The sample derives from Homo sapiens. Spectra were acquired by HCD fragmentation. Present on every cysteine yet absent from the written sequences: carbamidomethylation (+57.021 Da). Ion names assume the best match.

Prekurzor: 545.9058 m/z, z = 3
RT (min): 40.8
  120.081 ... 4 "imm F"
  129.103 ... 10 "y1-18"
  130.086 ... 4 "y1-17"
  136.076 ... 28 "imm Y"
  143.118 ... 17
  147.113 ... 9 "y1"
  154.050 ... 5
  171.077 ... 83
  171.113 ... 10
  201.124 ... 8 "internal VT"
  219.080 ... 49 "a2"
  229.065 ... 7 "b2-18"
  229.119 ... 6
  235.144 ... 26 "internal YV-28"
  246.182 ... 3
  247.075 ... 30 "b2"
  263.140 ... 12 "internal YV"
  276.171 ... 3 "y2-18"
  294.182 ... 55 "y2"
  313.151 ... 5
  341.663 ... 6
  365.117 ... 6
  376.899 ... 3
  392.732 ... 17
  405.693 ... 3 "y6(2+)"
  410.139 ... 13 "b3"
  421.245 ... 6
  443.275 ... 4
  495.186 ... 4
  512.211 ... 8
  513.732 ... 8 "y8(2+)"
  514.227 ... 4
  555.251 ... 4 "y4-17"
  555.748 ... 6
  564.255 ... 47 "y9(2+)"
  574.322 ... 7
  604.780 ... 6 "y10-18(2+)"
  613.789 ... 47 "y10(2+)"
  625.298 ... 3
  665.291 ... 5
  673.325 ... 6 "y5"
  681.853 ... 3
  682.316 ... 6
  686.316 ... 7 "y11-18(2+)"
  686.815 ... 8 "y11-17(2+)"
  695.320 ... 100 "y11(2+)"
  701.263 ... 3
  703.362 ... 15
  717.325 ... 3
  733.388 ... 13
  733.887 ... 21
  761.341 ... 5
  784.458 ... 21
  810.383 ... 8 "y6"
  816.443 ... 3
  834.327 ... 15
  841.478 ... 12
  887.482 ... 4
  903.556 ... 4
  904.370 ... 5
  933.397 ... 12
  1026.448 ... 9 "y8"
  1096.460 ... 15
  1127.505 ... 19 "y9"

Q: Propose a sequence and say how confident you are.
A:
#1 N[Deamidated]MYVTSEHTYDFK [99%]

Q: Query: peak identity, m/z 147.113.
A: The peak at m/z 147.113 is y1: the last residue (K), charge 1+.

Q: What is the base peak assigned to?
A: That's y11(2+) at m/z 695.320, in other words the last 11 residues (YVTSEHTYDFK), charge 2+.

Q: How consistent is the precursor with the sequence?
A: The error is +2.0 ppm relative to the theoretical m/z of 545.9047.